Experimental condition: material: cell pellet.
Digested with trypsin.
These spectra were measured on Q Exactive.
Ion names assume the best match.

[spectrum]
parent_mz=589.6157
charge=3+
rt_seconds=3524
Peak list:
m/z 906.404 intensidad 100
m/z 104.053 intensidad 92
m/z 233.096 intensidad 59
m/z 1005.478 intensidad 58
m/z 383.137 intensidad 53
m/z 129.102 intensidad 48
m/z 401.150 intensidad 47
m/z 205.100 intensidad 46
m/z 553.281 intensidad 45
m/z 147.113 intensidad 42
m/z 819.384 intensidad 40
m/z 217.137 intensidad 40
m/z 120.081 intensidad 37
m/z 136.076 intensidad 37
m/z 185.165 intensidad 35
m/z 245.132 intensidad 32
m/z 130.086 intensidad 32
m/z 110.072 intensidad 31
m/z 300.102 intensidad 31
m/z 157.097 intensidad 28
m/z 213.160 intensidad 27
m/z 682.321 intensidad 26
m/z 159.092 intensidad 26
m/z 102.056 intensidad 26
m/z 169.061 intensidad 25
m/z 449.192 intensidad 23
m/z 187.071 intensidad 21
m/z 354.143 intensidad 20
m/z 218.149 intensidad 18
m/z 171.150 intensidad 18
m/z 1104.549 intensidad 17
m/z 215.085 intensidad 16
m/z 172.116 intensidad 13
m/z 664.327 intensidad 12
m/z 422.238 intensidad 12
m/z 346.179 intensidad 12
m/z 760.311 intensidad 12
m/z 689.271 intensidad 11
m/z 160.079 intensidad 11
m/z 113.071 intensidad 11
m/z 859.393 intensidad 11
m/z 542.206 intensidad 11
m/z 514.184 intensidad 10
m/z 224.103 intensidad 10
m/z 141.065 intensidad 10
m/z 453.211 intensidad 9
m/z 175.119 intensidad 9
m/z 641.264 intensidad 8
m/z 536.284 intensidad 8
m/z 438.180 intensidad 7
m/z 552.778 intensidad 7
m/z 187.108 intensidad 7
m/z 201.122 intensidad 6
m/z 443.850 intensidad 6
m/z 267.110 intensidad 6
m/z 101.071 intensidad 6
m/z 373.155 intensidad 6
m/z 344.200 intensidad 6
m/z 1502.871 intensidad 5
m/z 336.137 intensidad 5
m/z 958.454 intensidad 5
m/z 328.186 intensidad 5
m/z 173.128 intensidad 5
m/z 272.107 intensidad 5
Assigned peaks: y1 at 147.113 | y2 at 218.149 | y4 at 422.238 | y5 at 553.281 | y6 at 682.321 | y7 at 819.384 | y8 at 906.404 | y9 at 1005.478 | y10 at 1104.549 | y10^2+ at 552.778 | b2 at 187.071 | y1-18 at 129.102 | y1-17 at 130.086 | y2-17 at 201.122 | b2-18 at 169.061 | b3-18 at 300.102 | b4-18 at 401.150 | a1 at 102.056 | internal LV-28 at 185.165 | internal VS at 187.108 | internal MT-28 at 205.100 | internal LV at 213.160 | internal MT-18 at 215.085 | internal ML-28 at 217.137 | internal MT at 233.096 | internal ML at 245.132 | internal HE at 267.110 | internal MGF at 336.137 | internal MLV at 344.200 | internal TML at 346.179 | internal SHE at 354.143 | internal VSHE at 453.211 | M immonium at 104.053 | H immonium at 110.072 | F immonium at 120.081
Interpretation: EGMTMLVVSHEMGFAK
Confidence: 99%
Modifications: none; Precursor error: +2.9 ppm; Observed mass: 1765.825 Da